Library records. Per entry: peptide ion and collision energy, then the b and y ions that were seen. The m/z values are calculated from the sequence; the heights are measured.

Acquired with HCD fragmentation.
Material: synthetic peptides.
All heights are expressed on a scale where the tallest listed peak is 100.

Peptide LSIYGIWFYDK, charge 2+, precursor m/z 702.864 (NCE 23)
(1091.5197 100%) "y_8"
(928.4564 63%) "y_7"
(758.3508 34%) "y_5"
(201.1234 22%) "b_2"
(1204.6038 20%) "y_9"
(602.8055 18%) "y_9^2+"
(1291.6357 16%) "y_10"
(572.2715 12%) "y_4"
(314.2074 11%) "b_3"
(477.2708 11%) "b_4"
(871.4349 10%) "y_6"
(262.1397 8%) "y_2"
(425.2031 8%) "y_3"
(534.2922 6%) "b_5"
(647.3763 6%) "b_6"
(147.1128 5%) "y_1"
(546.2635 5%) "y_8^2+"
(646.3215 5%) "y_10^2+"
(833.4556 3%) "b_7"
(1143.5874 1%) "b_9"
(1258.6143 1%) "b_10"

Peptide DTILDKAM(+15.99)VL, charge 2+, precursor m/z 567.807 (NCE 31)
(805.4488 100%) "y_7"
(692.3647 76%) "y_6"
(217.0819 54%) "b_2"
(904.4445 51%) "b_8"
(330.1660 31%) "b_3"
(757.4091 20%) "b_7"
(132.1019 15%) "y_1"
(231.1703 13%) "y_2"

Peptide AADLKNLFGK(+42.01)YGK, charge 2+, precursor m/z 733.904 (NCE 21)
(605.3531 100%) "y_10^2+"
(968.5200 74%) "y_8"
(662.8666 49%) "y_11^2+"
(741.3930 33%) "y_6"
(1096.6150 32%) "y_9"
(367.1976 29%) "y_3"
(594.3246 25%) "y_5"
(873.4828 25%) "b_8"
(258.1085 24%) "b_3"
(548.8111 24%) "y_9^2+"
(1100.6099 24%) "b_10"
(726.4145 21%) "b_7"
(371.1925 20%) "b_4"
(1263.6732 17%) "b_11"
(204.1343 10%) "y_2"
(499.2875 8%) "b_5"
(613.3304 7%) "b_6"
(854.4771 7%) "y_7"
(1320.6947 6%) "b_12"
(147.1128 5%) "y_1"

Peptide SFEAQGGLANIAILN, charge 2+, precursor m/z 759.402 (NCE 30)
(246.1448 100%) "y_2"
(133.0608 60%) "y_1"
(975.4531 40%) "b_10"
(1159.5742 34%) "b_12"
(235.1077 26%) "b_2"
(1088.5371 26%) "b_11"
(364.1503 22%) "b_3"
(435.1874 17%) "b_4"
(563.2460 12%) "b_5"
(790.3730 12%) "b_8"
(861.4101 11%) "b_9"
(1272.6583 11%) "b_13"
(359.2289 7%) "y_3"
(620.2675 4%) "b_6"
(677.2889 4%) "b_7"
(430.2660 3%) "y_4"

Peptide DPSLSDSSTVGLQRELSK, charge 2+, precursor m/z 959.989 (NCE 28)
(902.4760 100%) "y_17^2+"
(930.5367 11%) "y_8"
(853.9496 8%) "y_16^2+"
(1506.7759 6%) "y_14"
(615.2620 5%) "b_6"
(1304.7168 5%) "y_12"
(234.1448 4%) "y_2"
(300.1190 4%) "b_3"
(500.2351 4%) "b_5"
(810.4336 4%) "y_15^2+"
(652.8621 3%) "y_12^2+"
(760.4312 3%) "y_6"
(1029.6051 3%) "y_9"
(1217.6848 3%) "y_11"
(347.2289 2%) "y_3"
(632.3726 2%) "y_5"
(702.2941 2%) "b_7"
(989.4422 2%) "b_10"
(1130.6528 2%) "y_10"
(147.1128 1%) "y_1"
(213.0870 1%) "b_2"
(786.8787 1%) "b_15^2+"
(843.4207 1%) "b_16^2+"
(1419.7438 1%) "y_13"

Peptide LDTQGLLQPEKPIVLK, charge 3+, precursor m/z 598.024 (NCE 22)
(667.9240 100%) "y_12^2+"
(782.4771 76%) "y_14^2+"
(229.1183 53%) "b_2"
(839.9905 34%) "y_15^2+"
(731.9532 30%) "y_13^2+"
(582.8712 23%) "y_10^2+"
(462.2999 15%) "y_8^2+"
(330.1660 13%) "b_3"
(639.4132 11%) "y_11^2+"
(458.2245 9%) "b_4"
(526.3292 8%) "y_9^2+"
(923.5924 7%) "y_8"
(628.3301 4%) "b_6"
(515.2460 3%) "b_5"
(147.1128 2%) "y_1"
(260.1969 2%) "y_2"
(569.4021 2%) "y_5"
(741.4141 2%) "b_7"
(869.4727 1%) "b_8"

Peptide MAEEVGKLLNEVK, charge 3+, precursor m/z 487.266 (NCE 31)
(664.8746 100%) "y_12^2+"
(629.3561 44%) "y_11^2+"
(203.0849 21%) "b_2"
(246.1812 21%) "y_2"
(900.5513 20%) "y_8"
(147.1128 18%) "y_1"
(564.8348 18%) "y_10^2+"
(715.4349 18%) "y_6"
(500.3135 16%) "y_9^2+"
(602.3508 14%) "y_5"
(489.2667 11%) "y_4"
(450.7793 10%) "y_8^2+"
(999.6197 7%) "y_9"
(332.1275 4%) "b_3"
(843.5298 4%) "y_7"
(422.2686 3%) "y_7^2+"
(461.1701 3%) "b_4"
(1128.6624 3%) "y_10"
(375.2238 2%) "y_3"
(358.2211 1%) "y_6^2+"
(543.2866 1%) "b_10^2+"

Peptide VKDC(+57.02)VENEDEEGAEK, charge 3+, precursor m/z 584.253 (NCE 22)
(777.3261 100%) "y_7"
(662.2991 55%) "y_6"
(487.7160 48%) "b_8^2+"
(533.2566 48%) "y_5"
(602.2966 41%) "b_5"
(404.2140 38%) "y_4"
(545.2295 38%) "b_9^2+"
(731.3392 38%) "b_6"
(510.7094 34%) "y_9^2+"
(366.1733 28%) "b_6^2+"
(906.3687 24%) "y_8"
(1020.4116 24%) "y_9"
(228.1707 21%) "b_2"
(575.2308 21%) "y_10^2+"
(423.1947 17%) "b_7^2+"
(503.2282 17%) "b_4"
(845.3822 17%) "b_7"
(389.1667 14%) "y_7^2+"
(826.3412 14%) "y_14^2+"
(147.1128 10%) "y_1"
(276.1554 10%) "y_2"
(609.7508 10%) "b_10^2+"
(762.2938 10%) "y_13^2+"
(301.6520 7%) "b_5^2+"
(453.6880 7%) "y_8^2+"
(674.2721 7%) "b_11^2+"
(974.4247 7%) "b_8"
(331.6532 3%) "y_6^2+"
(347.1925 3%) "y_3"
(624.7650 3%) "y_11^2+"
(1149.4542 3%) "y_10"

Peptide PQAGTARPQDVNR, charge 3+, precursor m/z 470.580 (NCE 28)
(592.8102 100%) "y_11^2+"
(656.8395 42%) "y_12^2+"
(557.2916 26%) "y_10^2+"
(226.1186 21%) "b_2"
(442.7385 11%) "y_7^2+"
(478.2570 6%) "y_8^2+"
(297.1557 4%) "b_3"
(175.1190 3%) "y_1"
(528.7809 3%) "y_9^2+"